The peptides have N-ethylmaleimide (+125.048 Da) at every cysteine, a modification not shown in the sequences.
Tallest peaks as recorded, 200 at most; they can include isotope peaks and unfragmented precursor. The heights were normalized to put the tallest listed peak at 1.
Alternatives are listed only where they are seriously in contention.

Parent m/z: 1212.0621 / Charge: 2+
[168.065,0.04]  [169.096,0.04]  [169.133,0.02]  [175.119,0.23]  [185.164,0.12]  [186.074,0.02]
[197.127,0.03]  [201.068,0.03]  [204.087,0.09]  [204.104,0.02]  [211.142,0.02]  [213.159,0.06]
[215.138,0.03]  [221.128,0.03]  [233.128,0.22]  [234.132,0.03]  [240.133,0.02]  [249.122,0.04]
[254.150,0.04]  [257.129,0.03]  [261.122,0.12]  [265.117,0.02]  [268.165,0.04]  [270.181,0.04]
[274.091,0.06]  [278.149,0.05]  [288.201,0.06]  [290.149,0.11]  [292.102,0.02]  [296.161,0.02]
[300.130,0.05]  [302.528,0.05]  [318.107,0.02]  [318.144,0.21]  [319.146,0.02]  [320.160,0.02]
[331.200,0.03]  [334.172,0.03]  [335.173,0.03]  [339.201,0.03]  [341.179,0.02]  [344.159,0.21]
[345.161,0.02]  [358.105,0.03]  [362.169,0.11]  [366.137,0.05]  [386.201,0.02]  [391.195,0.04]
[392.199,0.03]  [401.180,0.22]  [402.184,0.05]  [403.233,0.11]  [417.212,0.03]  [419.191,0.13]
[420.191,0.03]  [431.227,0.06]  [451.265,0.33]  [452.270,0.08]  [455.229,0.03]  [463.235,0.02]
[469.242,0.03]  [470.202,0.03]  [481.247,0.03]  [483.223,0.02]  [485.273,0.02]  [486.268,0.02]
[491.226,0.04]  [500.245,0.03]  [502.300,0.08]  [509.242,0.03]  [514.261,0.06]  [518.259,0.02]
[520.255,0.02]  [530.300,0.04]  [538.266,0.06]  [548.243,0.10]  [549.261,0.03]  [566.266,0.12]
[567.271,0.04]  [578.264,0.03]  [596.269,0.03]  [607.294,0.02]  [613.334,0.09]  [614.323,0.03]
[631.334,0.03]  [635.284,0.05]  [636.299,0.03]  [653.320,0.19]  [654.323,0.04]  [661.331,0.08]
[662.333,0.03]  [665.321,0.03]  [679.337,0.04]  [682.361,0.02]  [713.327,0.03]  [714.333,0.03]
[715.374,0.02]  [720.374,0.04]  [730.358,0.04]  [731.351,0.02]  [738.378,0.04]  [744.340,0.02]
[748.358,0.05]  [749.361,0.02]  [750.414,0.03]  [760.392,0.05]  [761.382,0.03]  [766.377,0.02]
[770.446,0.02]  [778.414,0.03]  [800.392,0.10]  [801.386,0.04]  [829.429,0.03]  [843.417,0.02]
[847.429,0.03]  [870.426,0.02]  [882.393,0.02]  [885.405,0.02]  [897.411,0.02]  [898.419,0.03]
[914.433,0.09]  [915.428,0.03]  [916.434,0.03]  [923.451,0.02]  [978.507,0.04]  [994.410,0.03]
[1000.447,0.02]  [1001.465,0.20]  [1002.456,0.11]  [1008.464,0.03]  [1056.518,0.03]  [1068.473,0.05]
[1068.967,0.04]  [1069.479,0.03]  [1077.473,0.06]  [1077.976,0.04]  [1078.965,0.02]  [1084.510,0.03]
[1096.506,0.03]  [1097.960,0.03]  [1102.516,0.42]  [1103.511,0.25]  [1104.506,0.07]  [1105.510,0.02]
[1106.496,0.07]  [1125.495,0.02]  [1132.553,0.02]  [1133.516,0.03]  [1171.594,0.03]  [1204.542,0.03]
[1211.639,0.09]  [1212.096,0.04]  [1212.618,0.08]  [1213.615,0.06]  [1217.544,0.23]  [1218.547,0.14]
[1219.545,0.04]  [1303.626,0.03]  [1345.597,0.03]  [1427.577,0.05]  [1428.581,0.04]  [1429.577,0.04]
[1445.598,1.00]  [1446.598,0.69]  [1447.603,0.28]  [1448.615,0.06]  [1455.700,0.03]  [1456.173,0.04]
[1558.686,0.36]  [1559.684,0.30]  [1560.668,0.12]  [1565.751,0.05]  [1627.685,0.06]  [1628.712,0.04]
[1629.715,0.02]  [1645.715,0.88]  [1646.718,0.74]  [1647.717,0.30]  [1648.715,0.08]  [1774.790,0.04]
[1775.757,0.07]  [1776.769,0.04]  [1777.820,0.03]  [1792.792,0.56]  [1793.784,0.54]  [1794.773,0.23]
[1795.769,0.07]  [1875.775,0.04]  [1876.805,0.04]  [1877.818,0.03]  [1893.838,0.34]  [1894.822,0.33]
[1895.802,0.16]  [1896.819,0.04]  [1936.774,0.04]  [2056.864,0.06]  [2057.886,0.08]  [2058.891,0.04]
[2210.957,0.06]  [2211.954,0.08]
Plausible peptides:
- VLGPYTFSICDTSNFSDYIR [0.99]
Modified residues: only the fixed ones; Explained intensity: 70%; Backbone bonds with an ion: 17 of 19; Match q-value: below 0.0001; Species: Rattus norvegicus; Precursor neutral mass: 2422.110 Da
Matched peaks: 175.119 [y1], 288.201 [y2], 451.265 [y3], 653.320 [y5], 800.392 [y6], 914.433 [y7], 1001.465 [y8], 1102.516 [y9], 1217.544 [y10], 1445.598 [y11], 1558.686 [y12], 1645.715 [y13], 1792.792 [y14], 1893.838 [y15], 2056.864 [y16], 1077.473 [y17++], 2210.957 [y18], 213.159 [b2], 270.181 [b3], 530.300 [b5], 631.334 [b6], 778.414 [b7], 549.261 [y4-NH3], 636.299 [y5-NH3], 897.411 [y7-NH3], 1084.510 [y9-H2O], 1427.577 [y11-H2O], 1627.685 [y13-H2O], 1628.712 [y13-NH3], 1774.790 [y14-H2O], 1775.757 [y14-NH3], 1876.805 [y15-NH3], 1068.473 [y17-H2O++], 613.334 [b6-H2O], 760.392 [b7-H2O], 847.429 [b8-H2O], 185.164 [a2], 502.300 [a5], 750.414 [a7], 221.128 [int TF-CO], 233.128 [int PY-CO], 249.122 [int TF], 261.122 [int PY], 265.117 [int YT], 268.165 [int LGP], 318.144 [int GPY], 344.159 [int PYT-H2O], 362.169 [int PYT], 419.191 [int GPYT], 431.227 [int LGPY], 509.242 [int PYTF], 596.269 [int PYTFS], 234.132 [int PY-CO iso1], 319.146 [int GPY iso1], 345.161 [int PYT-H2O iso1], 420.191 [int GPYT iso1], 452.270 [y3 iso1], 654.323 [y5 iso1], 898.419 [y7-NH3 iso1], 1068.967 [y17-H2O++ iso1], 1077.976 [y17++ iso1], 1103.511 [y9 iso1], 1104.506 [y9 iso2], 1105.510 [y9 iso3], 1218.547 [y10 iso1], 1219.545 [y10 iso2], 1428.581 [y11-H2O iso1], 1429.577 [y11-H2O iso2], 1446.598 [y11 iso1], 1447.603 [y11 iso2], 1448.615 [y11 iso3], 1559.684 [y12 iso1], 1629.715 [y13-NH3 iso1], 1646.718 [y13 iso1], 1647.717 [y13 iso2], 1648.715 [y13 iso3], 1776.769 [y14-NH3 iso1], 1793.784 [y14 iso1], 1794.773 [y14 iso2], 1795.769 [y14 iso3], 1877.818 [y15-NH3 iso1], 2211.954 [y18 iso1]

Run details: The sample was taken from Rattus norvegicus. The sample: material: cardiac mitochondria; treatment: ex vivo ischemia-reperfusion; medium: hyperglycemic Krebs-Henseleit buffer. The peptides result from digestion with trypsin. The mass spectrometer was Q Exactive HF.